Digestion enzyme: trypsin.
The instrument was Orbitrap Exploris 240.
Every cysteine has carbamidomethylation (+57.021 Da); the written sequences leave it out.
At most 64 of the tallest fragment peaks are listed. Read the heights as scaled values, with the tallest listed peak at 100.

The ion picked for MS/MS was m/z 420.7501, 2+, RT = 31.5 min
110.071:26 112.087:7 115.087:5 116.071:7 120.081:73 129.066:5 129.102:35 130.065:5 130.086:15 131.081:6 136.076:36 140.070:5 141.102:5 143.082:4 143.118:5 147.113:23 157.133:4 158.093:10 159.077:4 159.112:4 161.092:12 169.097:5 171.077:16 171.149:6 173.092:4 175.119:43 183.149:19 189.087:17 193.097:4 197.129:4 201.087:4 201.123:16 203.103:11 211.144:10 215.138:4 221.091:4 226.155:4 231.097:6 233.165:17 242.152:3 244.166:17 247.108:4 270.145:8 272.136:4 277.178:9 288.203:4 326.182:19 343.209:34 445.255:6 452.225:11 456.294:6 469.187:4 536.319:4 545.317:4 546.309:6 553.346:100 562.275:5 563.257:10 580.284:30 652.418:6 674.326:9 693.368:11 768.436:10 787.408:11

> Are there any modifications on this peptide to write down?
None to report.

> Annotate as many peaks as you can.
175.119  y1
343.209  y3
456.294  y4
553.346  y5
277.178  y5^2+
652.418  y6
189.087  b2
158.093  y1-NH3
326.182  y3-NH3
536.319  y5-NH3
171.077  b2-H2O
270.145  b3-H2O
161.092  a2
112.087  imm. R-NH3

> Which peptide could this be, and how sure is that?
TSVPLPAR - confident